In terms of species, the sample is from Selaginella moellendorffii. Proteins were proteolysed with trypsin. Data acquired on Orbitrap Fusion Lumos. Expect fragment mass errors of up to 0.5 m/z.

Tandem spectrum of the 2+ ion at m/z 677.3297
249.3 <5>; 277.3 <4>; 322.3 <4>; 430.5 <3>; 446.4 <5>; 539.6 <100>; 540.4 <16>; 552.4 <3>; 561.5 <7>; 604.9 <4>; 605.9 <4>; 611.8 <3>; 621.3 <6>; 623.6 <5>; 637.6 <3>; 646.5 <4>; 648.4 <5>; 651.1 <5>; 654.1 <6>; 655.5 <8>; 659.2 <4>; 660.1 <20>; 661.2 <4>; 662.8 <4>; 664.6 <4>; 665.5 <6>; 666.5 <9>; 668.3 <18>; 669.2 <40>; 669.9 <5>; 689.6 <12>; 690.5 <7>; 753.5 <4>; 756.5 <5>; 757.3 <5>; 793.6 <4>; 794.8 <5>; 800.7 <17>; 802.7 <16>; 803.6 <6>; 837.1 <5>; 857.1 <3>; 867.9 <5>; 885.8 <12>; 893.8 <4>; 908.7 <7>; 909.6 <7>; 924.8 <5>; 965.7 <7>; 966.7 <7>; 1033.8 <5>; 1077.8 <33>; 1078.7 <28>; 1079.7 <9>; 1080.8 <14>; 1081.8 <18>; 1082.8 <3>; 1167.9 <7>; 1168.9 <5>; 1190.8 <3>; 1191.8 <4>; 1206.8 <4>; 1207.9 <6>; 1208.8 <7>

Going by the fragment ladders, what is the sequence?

Precursor m/z = 677.3297, charge = 2+, neutral mass = 1352.645 Da.

y series, read from the C-terminus, beginning at water plus a proton (19.018):
y(n) 446.4: +427.4 = an unresolved gap
y(n) 561.5: +115.1 = D
y(n) 689.6: +128.1 = K/Q
y(n) 802.7: +113.1 = L/I
y(n) 965.7: +163.0 = Y
y(n) 1080.8: +115.1 = D
y(n) 1167.9: +87.1 = S
MH+ minus the last y ion: 185.8 = W

The b ladder begins at 1.007 (a proton) and is read from the N-terminus:
b(n) 552.4: +551.4 = an unresolved gap
b(n) 665.5: +113.1 = L/I
b(n) 793.6: +128.1 = K/Q
b(n) 908.7: +115.1 = D
b(n) 1207.9: +299.2 = a gap that fits L/I + W (order open)
MH+ less water exceeds the last b ion by 127.7, corresponding to K/Q

These steps get as far as WSDYL(K/Q)D[299.2](K/Q), leaving the gaps open. L = Leu or Ile.

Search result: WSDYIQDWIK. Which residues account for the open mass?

299.2 = WI (calculated 299.163)
Its calculated mass is 1352.640 Da, and the precursor gives 1352.645.

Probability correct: 99%
Ion assignments:
y3: 446.4
b4: 552.4
y4: 561.5
b5: 665.5
p-H2O++: 668.3
y5: 689.6
b6: 793.6
y6: 802.7
y6 isotope: 803.6
b7: 908.7
y7: 965.7
y8: 1080.8
y9: 1167.9
y9 isotope: 1168.9
b9-NH3: 1190.8
b9: 1207.9